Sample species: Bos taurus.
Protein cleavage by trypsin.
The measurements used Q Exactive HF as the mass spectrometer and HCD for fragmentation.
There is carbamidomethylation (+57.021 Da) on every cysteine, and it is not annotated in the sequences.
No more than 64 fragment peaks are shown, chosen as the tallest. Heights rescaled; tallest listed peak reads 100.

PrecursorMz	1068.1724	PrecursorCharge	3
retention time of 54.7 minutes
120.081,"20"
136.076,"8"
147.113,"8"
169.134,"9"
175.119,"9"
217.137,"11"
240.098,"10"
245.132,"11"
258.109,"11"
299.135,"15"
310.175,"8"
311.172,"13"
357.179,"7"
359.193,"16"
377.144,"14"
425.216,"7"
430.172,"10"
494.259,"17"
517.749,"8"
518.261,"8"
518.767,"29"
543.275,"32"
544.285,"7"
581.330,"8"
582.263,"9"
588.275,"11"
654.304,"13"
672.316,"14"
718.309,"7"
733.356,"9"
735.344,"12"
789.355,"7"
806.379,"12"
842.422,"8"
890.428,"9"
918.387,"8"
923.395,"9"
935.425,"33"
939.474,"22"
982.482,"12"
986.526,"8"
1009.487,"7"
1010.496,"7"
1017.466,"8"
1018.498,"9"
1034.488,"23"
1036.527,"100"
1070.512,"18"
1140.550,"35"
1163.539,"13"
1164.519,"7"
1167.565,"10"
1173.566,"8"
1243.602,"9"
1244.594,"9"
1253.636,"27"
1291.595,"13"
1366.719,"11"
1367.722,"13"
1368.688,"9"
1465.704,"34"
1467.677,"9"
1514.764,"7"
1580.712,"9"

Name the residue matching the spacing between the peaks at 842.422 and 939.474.
Difference 97.052, in line with proline (P) (residue mass 97.053).

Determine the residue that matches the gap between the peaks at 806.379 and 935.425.
Difference 129.046, in line with glutamate (E) (residue mass 129.043).

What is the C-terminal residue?
Lysine (K)

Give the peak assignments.
147.113 y1, 359.193 y3, 543.275 y5, 672.316 y6, 842.422 y8, 939.474 y9, 1036.527 y10, 518.767 y10++, 1167.565 y11, 1465.704 y14, 733.356 y14++, 1580.712 y15, 311.172 b3, 425.216 b4, 588.275 b5, 735.344 b6, 806.379 b7, 935.425 b8, 1034.488 b9, 1163.539 b10, 1291.595 b11, 654.304 y6-H2O, 718.309 b6-NH3, 789.355 b7-NH3, 918.387 b8-NH3, 1017.466 b9-NH3, 240.098 internal-EQ-H2O, 258.109 internal-EQ, 299.135 internal-PSN, 430.172 internal-PSNM, 494.259 internal-PPGIE, 120.081 imm. F, 136.076 imm. Y

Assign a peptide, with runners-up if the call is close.
NPVNYFAEVEQLAFDPSNMPPGIEPSPDK, very high, 99%

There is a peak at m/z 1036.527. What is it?
The signal at m/z 1036.527 is annotated y10: the last 10 residues (PPGIEPSPDK), charge 1+.

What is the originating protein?
Catalase (CAT, P00432), residues 321 to 349.